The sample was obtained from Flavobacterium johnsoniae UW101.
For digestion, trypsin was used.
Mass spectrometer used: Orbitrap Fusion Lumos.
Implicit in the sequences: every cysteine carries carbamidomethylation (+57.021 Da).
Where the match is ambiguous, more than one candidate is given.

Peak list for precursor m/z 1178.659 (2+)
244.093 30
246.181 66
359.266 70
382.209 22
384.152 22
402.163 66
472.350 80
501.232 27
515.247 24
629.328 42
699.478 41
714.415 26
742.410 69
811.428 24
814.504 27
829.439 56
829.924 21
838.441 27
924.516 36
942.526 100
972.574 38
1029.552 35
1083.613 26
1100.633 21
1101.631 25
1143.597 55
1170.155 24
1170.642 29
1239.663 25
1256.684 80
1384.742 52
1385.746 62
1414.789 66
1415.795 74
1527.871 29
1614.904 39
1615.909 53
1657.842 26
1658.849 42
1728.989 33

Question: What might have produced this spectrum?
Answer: KVGNTELSISNLQSADQVLLVK (prob. 0.99)

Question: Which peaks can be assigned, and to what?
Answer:
int(DQ) 244.093
y2 246.181
y3 359.266
b4-NH3 382.209
int(GNTE) 402.163
y4 472.350
b6 629.328
y6 699.478
a7 714.415
b7 742.410
b8-H2O 811.428
y7 814.504
b8 829.439
b9-H2O 924.516
b9 942.526
y9 972.574
b10 1029.552
y10-NH3 1083.613
y10 1100.633
y10 isotope 1101.631
b11 1143.597
prec-NH3(2+) 1170.155
b12-NH3 1239.663
b12 1256.684
b13 1384.742
b13 isotope 1385.746
y13 1414.789
y13 isotope 1415.795
y14 1527.871
y15 1614.904
y15 isotope 1615.909
b16 1657.842
b16 isotope 1658.849